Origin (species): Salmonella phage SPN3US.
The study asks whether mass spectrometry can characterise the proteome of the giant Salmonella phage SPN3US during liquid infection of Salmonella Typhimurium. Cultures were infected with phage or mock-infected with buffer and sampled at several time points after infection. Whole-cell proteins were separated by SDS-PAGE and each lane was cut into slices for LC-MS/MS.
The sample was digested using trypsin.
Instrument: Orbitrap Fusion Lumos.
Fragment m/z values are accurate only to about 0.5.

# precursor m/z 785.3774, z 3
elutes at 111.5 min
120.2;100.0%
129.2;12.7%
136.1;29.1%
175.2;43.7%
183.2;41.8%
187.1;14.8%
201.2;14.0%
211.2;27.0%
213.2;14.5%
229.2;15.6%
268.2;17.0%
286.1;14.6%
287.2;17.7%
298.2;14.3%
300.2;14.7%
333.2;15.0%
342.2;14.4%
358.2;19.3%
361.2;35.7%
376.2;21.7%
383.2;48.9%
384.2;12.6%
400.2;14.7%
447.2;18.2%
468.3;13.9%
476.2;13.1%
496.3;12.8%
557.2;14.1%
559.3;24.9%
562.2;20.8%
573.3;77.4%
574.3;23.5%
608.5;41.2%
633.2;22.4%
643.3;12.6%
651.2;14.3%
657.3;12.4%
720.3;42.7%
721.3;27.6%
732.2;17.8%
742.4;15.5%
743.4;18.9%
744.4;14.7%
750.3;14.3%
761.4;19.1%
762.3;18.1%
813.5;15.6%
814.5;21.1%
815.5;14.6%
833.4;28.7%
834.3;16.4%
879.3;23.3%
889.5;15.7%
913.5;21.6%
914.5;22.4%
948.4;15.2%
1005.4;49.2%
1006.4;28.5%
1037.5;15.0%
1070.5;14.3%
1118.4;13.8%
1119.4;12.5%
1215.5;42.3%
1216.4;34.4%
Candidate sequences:
1. ETYADAVEFLPLGDLFPDADR (prob. 99%)
Formula: C107H156N24O36 | Matched intensity: 54% | Backbone bonds with an ion: 13 of 20 | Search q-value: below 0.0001 | Neutral mass: 2353.110 Da
Ions assigned:
  120.2 Imm-F
  573.3 y5
  1005.4 y9
  175.2 y1
  720.3 y6
  1215.5 y11
  608.5 y11++
  361.2 y3
  1216.4 y11 isotope
  136.1 Imm-Y
  833.4 y7
  1006.4 y9 isotope
  574.3 y5 isotope
  879.3 b8
  633.2 b6-H2O
  562.2 b5-H2O
  761.4 b14++
  447.2 b4-H2O
  732.2 b7-H2O
  287.2 y5++
  834.3 y7 isotope
  948.4 y8
  651.2 b6
  750.3 b7
  1118.4 y10
  476.2 y4